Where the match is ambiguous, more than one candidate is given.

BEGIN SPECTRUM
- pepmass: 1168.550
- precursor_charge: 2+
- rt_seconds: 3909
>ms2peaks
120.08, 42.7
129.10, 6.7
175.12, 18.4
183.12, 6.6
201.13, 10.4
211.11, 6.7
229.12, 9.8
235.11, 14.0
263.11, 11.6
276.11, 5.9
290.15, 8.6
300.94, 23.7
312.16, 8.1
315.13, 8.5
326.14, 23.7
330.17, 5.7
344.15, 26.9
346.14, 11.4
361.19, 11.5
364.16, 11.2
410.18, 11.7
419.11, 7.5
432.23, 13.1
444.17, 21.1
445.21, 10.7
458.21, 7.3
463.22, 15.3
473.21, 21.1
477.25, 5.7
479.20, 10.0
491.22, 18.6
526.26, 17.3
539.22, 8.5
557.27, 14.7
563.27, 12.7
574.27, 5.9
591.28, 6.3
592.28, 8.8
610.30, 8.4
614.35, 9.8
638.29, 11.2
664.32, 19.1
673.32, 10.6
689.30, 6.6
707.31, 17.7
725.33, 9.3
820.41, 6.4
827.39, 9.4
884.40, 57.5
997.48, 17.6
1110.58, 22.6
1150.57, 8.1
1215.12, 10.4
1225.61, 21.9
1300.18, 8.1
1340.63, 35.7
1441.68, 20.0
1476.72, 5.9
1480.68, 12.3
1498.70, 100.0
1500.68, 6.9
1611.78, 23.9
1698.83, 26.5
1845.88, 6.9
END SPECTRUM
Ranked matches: {"EVDFFSIGTN[Deamidated]DLIGYTMAADR": 0.99}
Theoretical neutral mass: 2335.0678 Da | Explained intensity: 72% | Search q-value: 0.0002
Peaks accounted for: 120.08: Imm-F | 175.12: y1 | 201.13: a2 | 211.11: b2-H2O | 229.12: b2 | 235.11: internal FS | 263.11: internal DF | 290.15: y2 | 326.14: b3-H2O | 344.15: b3 | 361.19: y3 | 410.18: internal DFF | 432.23: y4 | 463.22: a4 | 473.21: b4-H2O | 491.22: b4 | 563.27: y5 | 610.30: a5 | 638.29: b5 | 664.32: y6 | 707.31: b6-H2O | 725.33: b6 | 820.41: b7-H2O | 827.39: y7 | 884.40: y8 | 997.48: y9 | 1110.58: y10 | 1225.61: y11 | 1340.63: y12 | 1441.68: y13 | 1480.68: y14-H2O | 1498.70: y14 | 1611.78: y15 | 1698.83: y16 | 1845.88: y17

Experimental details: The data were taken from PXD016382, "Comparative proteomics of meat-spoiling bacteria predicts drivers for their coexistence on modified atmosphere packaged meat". Sample details: material: bacterial cells; medium: meat simulation medium; time: exponential growth phase. Digestion was done with trypsin. Instrument: Q Exactive HF-X (fragmentation by HCD).